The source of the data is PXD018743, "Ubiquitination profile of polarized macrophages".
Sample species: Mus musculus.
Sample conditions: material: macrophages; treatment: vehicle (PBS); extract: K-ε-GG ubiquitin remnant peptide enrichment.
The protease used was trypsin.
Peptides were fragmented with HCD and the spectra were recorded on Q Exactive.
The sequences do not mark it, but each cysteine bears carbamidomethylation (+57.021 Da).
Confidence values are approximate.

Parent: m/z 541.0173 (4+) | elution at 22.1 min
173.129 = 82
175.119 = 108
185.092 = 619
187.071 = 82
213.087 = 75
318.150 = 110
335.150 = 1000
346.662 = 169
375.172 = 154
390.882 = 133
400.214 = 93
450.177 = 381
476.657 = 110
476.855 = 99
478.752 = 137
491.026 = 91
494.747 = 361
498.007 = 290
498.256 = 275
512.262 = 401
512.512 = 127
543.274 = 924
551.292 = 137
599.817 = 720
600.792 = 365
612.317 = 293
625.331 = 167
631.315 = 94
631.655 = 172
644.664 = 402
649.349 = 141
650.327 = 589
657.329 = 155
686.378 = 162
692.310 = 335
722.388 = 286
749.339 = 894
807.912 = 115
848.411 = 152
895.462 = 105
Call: DPPHRPHPHELVGK(gg)DCR
Confidence: 0.99
Close rivals: none
PTMs: a diglycine remnant of ubiquitin on K14; Elemental formula: C91H141N33O27S; Error: +0.3 ppm; Matched intensity: 54%; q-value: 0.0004; From protein: Transcription factor p65 (Rela, Q04207); Position in protein: 80-96; Organism: Mus musculus; Neutral mass: 2160.040 Da
Marked peaks: y1 = 175.119, y2 = 335.150, y3 = 450.177, y4 = 692.310, y4 2+ = 346.662, y5 = 749.339, y5 2+ = 375.172, y6 = 848.411, y15 3+ = 650.327, y16 4+ = 512.262, b2 = 213.087, b10 2+ = 600.792, b11 2+ = 657.329, a2 = 185.092, internal-PHRPH = 625.331, internal-PPHRPH = 722.388, y16 4+ isotope = 512.512